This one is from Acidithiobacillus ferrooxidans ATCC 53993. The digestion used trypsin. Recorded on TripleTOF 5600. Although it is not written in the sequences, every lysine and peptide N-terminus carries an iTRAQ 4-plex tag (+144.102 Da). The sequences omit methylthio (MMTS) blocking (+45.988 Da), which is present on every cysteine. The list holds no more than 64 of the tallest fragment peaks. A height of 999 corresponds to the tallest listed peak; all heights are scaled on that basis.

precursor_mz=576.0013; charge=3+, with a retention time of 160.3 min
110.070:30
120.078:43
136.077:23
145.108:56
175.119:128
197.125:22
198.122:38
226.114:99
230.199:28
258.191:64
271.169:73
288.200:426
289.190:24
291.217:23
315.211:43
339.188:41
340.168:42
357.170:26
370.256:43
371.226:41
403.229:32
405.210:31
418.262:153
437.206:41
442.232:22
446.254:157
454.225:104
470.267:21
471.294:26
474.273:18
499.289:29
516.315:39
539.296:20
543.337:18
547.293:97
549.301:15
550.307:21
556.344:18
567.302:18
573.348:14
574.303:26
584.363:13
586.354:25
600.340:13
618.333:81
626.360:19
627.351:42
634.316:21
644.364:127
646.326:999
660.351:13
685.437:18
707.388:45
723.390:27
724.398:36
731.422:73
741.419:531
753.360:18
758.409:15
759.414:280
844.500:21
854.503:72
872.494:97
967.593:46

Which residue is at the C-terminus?
Arginine, i.e. R.

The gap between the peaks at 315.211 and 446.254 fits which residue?
Observed 131.043, residue mass 131.040, matched to methionine (M).

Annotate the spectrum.
b5 = 646.326, y6 = 741.419, y2 = 288.200, b6 = 759.414, b3 = 446.254, a3 = 418.262, y1 = 175.119, y5 = 644.364, int(PQLD) = 454.225, b7 = 872.494, a5 = 618.333, y2-NH3 = 271.169, a6 = 731.422, y7 = 854.503, b1 = 258.191, whole tag = 145.108, y8 = 967.593, b2 = 315.211, y5-NH3 = 627.351, y4 = 516.315, y6-NH3 = 724.398, y3 = 403.229, y4-NH3 = 499.289, a1 = 230.199, a7 = 844.500, y5-H2O = 626.360

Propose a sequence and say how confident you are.
LGMEAIIIPQLDIR
Match confidence: near certain

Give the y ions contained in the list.
y1, y2, y3, y4, y5, y6, y7 and y8.

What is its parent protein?
Molybdenum cofactor biosynthesis protein B (moaB, A0A2W1K1I7), residues 150 to 163; the same sequence is also encoded elsewhere (other genes: 1).

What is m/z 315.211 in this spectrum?
For m/z 315.211, the assignment is b2: the first 2 residues (LG), charge 1+.